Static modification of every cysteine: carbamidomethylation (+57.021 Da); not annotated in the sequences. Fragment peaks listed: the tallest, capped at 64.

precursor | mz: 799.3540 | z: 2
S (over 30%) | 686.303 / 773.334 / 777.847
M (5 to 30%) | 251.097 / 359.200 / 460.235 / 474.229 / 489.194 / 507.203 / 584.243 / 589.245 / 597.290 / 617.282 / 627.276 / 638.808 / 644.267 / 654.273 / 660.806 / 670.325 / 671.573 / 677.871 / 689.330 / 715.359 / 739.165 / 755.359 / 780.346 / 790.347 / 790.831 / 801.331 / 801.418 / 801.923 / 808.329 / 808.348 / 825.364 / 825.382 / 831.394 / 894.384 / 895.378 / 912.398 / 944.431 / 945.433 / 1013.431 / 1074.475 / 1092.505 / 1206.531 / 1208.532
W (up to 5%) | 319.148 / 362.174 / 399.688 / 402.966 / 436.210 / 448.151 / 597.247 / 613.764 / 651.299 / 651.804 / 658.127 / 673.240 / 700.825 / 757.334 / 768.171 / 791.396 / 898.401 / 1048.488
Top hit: YDLDFK(carb)SPDDPSR - 0.90
Chemical formula: C69H100N18O26 | Bonds covered: 8 of 12 | Neutral mass: 1596.693 Da | Stretches of unproven order: Y1-L3, P11-R13
Assignments:
ion	m/z
a2	251.097
y3	359.200
y4	474.229
b4-H2O	489.194
b4	507.203
y5	589.245
y11-H2O 2+	651.299
y11-NH3 2+	651.804
b5	654.273
y6	686.303
y7	773.334
precursor-H2O 2+	790.347
precursor-NH3 2+	790.831
b6-NH3	808.348
b6	825.382
b7-H2O	894.384
b7-NH3	895.378
b7	912.398
y8	944.431
y8 iso1	945.433
y9-NH3	1074.475
y10	1206.531

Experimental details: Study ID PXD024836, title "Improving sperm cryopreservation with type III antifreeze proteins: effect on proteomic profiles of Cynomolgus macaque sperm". Cleavage enzyme: trypsin. Measurements were performed with timsTOF Pro as the instrument.